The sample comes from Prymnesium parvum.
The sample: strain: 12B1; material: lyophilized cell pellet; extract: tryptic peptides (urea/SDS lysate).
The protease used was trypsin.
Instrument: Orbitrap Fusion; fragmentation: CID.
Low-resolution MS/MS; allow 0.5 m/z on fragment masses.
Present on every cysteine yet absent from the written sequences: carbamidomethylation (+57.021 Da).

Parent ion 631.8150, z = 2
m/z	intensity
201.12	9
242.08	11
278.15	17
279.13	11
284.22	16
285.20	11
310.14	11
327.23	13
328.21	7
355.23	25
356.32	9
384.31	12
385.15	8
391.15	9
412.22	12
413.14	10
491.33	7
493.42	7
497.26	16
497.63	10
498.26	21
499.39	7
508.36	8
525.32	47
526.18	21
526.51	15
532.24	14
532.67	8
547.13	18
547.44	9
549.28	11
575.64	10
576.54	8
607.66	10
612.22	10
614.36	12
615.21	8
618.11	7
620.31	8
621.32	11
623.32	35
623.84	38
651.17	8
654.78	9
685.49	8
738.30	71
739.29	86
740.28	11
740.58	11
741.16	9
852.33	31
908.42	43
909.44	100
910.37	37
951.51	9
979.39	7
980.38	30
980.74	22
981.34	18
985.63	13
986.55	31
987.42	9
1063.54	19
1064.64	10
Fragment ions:
278.15 → y2
651.17 → y5
738.30 → y6
908.42 → y8
979.39 → y9
284.22 → b3
355.23 → b4
412.22 → b5
525.32 → b6
985.63 → b10
327.23 → a4
384.31 → a5
526.18 → b6+i
Match: LGLAGISEEDMK
Assignment confidence: almost certain, 99%
Modifications: none | Precursor error: -5.5 ppm | Explained intensity: 26% | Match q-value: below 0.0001 | Protein match: Kinesin motor domain-containing protein (AB1Y20_009661, A0AB34K2N5) | Protein's organism: Prymnesium parvum | Precursor neutral mass: 1261.615 Da | Order not fixed by the main ion series: L1-L3, E8-D10, M11-K12